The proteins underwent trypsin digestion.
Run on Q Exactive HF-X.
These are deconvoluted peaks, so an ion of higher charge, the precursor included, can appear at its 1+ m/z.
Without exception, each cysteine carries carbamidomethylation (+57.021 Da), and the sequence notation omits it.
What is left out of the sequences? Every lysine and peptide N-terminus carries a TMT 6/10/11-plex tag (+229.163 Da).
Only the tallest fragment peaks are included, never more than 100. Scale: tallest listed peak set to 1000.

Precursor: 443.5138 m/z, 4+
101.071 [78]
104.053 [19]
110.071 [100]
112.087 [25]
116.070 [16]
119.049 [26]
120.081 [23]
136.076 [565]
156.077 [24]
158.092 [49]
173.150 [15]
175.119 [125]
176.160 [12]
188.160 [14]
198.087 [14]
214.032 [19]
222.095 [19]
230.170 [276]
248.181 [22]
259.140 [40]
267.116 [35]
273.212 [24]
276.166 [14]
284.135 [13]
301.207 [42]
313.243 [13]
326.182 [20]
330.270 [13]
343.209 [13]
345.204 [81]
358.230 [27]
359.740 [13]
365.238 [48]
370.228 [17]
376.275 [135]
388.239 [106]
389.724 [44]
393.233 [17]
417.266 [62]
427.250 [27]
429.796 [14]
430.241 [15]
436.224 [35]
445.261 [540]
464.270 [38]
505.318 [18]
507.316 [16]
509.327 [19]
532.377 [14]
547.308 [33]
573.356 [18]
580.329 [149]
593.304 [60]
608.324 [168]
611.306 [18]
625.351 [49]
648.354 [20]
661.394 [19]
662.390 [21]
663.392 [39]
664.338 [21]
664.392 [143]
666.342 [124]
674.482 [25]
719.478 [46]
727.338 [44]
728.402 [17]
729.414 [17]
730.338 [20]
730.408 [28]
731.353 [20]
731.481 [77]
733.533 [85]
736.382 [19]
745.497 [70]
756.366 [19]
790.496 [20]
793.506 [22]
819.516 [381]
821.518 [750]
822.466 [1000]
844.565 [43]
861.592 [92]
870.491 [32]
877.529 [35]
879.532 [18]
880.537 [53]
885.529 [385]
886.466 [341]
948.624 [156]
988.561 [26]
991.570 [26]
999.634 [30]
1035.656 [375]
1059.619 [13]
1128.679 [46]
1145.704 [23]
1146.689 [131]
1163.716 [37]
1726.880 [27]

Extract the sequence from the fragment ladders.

The precursor m/z of 443.5138 at charge 4+ translates to a neutral mass of 1770.026 Da.

Stepping through the y ions from the C-terminus, beginning from water plus a proton (19.018):
y1 376.275: +357.257 = K(+229.16)
y2 733.533: +357.258 = K(+229.16)
y3 861.592: +128.059 = Q
y4 948.624: +87.032 = S
y5 1035.656: +87.032 = S
y6 1163.716: +128.060 = Q
From the last y ion up to MH+: 607.32 = a gap, not read here

b ladder as read from the N-terminus, with a proton (1.007) as the base:
b1 301.207: +300.200 = A with the terminal +229.16
b2 388.239: +87.032 = S
b3 445.261: +57.022 = G
b4 608.324: +163.063 = Y
b5 736.382: +128.058 = Q

Calculated mass 1770.024 Da; matched peptide ASGYQSSQKK.

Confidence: near certain
What each peak is: Imm-Y at 136.076; b3 at 445.261; y5 at 1035.656; tag ion at 230.170; b4 at 608.324; y4 at 948.624; a4 at 580.329; y1 at 376.275; y6-17 at 1146.689; b2 at 388.239; y3 at 861.592; y2 at 733.533; Imm-Q at 101.071; a3 at 417.266; y3-17 at 844.565; b1 at 301.207; y6 at 1163.716; b3-18 at 427.250; a1 at 273.212; y6-18 at 1145.704; y5-18^2 at 509.327; b5 at 736.382; y6-18^2 at 573.356; b2-18 at 370.228